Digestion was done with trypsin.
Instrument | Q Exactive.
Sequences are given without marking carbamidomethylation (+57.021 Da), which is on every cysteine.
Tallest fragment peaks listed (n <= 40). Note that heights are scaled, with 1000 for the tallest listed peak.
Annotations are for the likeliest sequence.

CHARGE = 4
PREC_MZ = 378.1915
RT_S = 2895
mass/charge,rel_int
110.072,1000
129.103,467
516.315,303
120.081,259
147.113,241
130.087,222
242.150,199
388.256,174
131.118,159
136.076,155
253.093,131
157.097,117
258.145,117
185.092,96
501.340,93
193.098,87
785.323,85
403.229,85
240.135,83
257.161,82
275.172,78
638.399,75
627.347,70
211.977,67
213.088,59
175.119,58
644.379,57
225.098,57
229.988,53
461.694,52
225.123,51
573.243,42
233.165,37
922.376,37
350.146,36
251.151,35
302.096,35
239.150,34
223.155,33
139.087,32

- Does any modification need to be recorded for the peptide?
  No reportable modification.

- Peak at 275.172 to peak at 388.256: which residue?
  gap=113.084; residue=leucine or isoleucine (L/I); residue mass=113.084

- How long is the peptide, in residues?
  A total of 13 residues.

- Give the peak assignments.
  147.113 is y1, 275.172 is y2, 388.256 is y3, 501.340 is y4, 638.399 is y5, 185.092 is b2, 129.103 is y1-H2O, 130.087 is y1-NH3, 257.161 is y2-H2O, 258.145 is y2-NH3, 157.097 is a2, 213.088 is internal PD, 223.155 is internal HI-CO, 225.098 is internal DH-CO, 242.150 is internal LQ, 251.151 is internal HI, 253.093 is internal DH, 350.146 is internal PDH, 110.072 is immonium H, 136.076 is immonium Y

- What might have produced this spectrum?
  {"SPDHGYSQHILQK": "secure"}

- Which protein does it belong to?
  Ribosomal protein L2, putative (LtaPh_0802700, A0A640KEJ0, Leishmania tarentolae), residues 120 to 132.